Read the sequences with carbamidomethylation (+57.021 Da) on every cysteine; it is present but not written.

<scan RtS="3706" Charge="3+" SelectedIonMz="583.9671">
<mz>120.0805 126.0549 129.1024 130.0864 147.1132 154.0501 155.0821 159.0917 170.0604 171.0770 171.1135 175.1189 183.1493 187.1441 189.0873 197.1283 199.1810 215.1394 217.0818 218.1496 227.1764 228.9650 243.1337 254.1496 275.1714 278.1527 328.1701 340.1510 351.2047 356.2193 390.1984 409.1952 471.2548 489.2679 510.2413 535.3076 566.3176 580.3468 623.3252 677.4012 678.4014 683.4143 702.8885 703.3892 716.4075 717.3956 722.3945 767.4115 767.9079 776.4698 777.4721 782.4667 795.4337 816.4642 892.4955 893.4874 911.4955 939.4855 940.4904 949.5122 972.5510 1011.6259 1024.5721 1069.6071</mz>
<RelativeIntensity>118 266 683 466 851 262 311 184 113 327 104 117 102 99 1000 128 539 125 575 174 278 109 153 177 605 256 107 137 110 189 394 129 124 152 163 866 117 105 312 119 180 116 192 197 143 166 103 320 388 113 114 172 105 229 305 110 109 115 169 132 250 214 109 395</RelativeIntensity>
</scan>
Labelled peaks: a2 = 189.0873; y1 = 147.1132; y1-18 = 129.1024; b2 = 217.0818; y1-17 = 130.0864; y13^2 iso1 = 767.9079; y13^2 = 767.4115; y5 = 623.3252; y2 = 278.1527; y12^2 iso1 = 703.3892; y12^2 = 702.8885; y4 = 510.2413; y8 = 949.5122; y3 = 409.1952; y6 = 722.3945
Putative peptide: SEEADRINLVLTMMK
Posterior probability: 99%
Modifications: none; Molecular formula: C73H128N20O25S2; Monoisotopic mass: 1748.8801 Da; Share of listed intensity explained: 37%; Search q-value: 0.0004; Precursor neutral mass: 1748.879 Da

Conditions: Recorded for this sample: organism: Metallosphaera javensis; material: whole cells; treatment: none (host monoculture). The peptides result from digestion with trypsin. The peptide ions were fragmented by HCD; the mass spectrometer was Orbitrap Exploris 480.